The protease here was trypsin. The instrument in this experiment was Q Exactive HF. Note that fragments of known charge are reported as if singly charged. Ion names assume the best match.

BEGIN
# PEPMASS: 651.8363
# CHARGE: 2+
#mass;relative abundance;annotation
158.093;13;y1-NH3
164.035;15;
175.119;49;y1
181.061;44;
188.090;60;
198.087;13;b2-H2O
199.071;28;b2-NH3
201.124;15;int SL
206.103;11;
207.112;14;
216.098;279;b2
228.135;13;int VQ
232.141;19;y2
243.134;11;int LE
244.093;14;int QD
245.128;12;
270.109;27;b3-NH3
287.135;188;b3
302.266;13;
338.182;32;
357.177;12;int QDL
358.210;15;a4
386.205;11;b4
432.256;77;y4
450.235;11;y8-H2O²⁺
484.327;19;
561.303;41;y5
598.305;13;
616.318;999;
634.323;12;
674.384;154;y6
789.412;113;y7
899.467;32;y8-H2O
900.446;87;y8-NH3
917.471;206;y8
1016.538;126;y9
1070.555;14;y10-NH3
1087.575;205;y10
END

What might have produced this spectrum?
SQAVQDLESLGR
Est. probability: 99%

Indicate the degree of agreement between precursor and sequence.
Against the calculated m/z of 651.8360, the error is +0.4 ppm.

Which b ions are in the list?
b2, b3 and b4.